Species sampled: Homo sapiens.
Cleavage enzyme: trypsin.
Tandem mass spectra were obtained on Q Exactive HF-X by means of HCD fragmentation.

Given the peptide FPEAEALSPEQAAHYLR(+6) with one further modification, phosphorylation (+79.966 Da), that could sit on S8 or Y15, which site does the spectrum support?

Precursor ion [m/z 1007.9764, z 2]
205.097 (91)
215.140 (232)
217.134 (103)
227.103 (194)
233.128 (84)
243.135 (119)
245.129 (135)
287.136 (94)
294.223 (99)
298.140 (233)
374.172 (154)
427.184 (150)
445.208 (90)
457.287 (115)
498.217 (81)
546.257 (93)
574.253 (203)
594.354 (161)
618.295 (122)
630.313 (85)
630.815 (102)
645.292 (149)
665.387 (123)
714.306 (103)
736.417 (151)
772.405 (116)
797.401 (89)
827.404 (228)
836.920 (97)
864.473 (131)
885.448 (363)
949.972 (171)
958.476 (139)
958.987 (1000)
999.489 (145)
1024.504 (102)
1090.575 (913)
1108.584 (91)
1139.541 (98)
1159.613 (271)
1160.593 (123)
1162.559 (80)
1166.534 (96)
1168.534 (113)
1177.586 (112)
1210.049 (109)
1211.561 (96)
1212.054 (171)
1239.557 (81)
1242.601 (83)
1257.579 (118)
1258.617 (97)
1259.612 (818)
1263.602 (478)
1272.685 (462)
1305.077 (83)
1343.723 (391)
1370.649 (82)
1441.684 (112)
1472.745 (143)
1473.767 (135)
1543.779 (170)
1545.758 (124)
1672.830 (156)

Compatible with y4 at 594.354, y6 at 736.417 and y9 at 1090.575: S8. Not compatible: Y15. The modified residue is S8: FPEAEALS(ph)PEQAAHYLR(+6).

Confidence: very high, 99%
Identified fragments: a2 217.134 | PE internal 227.103 | b2 245.129 | y2 294.223 | PEA internal 298.140 | b3 374.172 | PEAE internal 427.184 | b4 445.208 | y3 457.287 | PEAEA internal 498.217 | a5 546.257 | b5 574.253 | y4 594.354 | b6 645.292 | y5 665.387 | y6 736.417 | y14-H3PO4++ 772.405 | b8-H3PO4 827.404 | y15-H3PO4++ 836.920 | y7 864.473 | y16-H3PO4++ 885.448 | prec-H3PO4++ 958.987 | y9 1090.575 | y10-H3PO4 1159.613 | y10-H2O 1239.557 | y10 1257.579 | y11-H3PO4 1272.685 | y12-H3PO4 1343.723 | y11 1370.649 | y12 1441.684 | y13-H3PO4 1472.745 | y14-H3PO4 1543.779 | y15-H3PO4 1672.830